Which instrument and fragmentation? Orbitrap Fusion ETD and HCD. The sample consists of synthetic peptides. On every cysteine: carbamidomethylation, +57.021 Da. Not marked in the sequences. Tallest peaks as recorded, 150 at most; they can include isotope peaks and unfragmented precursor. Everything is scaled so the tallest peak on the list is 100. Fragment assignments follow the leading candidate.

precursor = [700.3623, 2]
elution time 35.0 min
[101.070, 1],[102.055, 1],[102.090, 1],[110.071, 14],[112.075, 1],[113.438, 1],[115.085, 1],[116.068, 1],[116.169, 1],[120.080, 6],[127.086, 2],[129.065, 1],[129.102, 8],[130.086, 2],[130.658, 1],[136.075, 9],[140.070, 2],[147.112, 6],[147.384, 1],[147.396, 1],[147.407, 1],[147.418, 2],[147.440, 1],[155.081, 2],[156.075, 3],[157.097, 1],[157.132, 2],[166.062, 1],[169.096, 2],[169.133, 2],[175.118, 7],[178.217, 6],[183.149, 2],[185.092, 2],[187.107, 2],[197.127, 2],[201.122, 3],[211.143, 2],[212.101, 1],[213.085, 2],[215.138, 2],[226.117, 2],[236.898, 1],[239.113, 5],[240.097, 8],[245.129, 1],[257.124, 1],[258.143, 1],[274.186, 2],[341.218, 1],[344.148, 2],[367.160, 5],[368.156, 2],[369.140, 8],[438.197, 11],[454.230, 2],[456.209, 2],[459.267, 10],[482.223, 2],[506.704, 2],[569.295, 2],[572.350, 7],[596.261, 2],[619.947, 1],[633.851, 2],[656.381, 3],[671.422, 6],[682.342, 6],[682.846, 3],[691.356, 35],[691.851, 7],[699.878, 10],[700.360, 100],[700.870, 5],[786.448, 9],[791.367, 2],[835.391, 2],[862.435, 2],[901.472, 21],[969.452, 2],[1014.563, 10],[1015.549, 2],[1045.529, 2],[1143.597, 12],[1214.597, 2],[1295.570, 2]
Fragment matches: y1 +R (175.118); y2 +V (274.186); y4 +GQ (459.267); y5 +I (572.350); y6 +V (671.422); y7 +D (786.448); y8 +D (901.472); y9 +I (1014.563); y10 +E (1143.597); b2 +QQ (257.124); b2-H2O (239.113); b2-NH3 (240.097); b3-H2O (368.156); b3-NH3 (369.140); b4-NH3 (482.223); b5-H2O (596.261); a1 (101.070); prec-H2O²⁺ (691.356); prec²⁺ (700.360); internal IDD (344.148); E immonium (102.055); prec-H2O²⁺ 13C (691.851); prec²⁺ 13C (700.870)
Peptide: QQEIDDVIGQVR - 99%
Theoretical neutral mass: 1398.7103 Da | Error: -0.2 ppm | Matched intensity: 61% | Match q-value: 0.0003 | Observed mass: 1398.710 Da | Order taken from the database: G9-Q10